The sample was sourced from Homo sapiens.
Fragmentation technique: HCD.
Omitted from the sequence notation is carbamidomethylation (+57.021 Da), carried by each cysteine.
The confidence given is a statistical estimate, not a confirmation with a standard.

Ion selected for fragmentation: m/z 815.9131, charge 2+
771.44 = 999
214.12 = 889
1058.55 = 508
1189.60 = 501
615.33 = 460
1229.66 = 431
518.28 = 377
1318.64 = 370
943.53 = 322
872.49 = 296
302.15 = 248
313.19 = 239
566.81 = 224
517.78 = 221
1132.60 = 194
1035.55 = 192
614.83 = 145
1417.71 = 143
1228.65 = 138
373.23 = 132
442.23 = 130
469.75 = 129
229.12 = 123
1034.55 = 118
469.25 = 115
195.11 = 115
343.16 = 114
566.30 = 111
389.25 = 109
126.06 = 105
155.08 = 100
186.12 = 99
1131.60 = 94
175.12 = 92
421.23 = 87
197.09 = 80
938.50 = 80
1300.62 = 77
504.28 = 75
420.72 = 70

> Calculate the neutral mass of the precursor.
Take the m/z, subtract 1.00728, multiply what remains by 2, and you get 1629.812 Da.

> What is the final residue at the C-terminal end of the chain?
Arginine [R].

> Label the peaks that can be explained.
771.44: y7
214.12: b2
1058.55: y10
1189.60: y11
1318.64: y12
943.53: y9
872.49: y8
313.19: b3
1417.71: y13
442.23: b4
229.12: internal VE
343.16: internal NVE
389.25: y3
186.12: a2
175.12: y1
197.09: b2-NH3
1300.62: y12-H2O
504.28: y4

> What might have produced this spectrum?
1. VNVEMDATPGIDLTR, secure, 99%
Probably co-isolated: PGFVPPPPPPPYGPGR [z=2] - b2 155.08, b3 302.15, y10 1034.55, y11 1131.60, y12 1228.65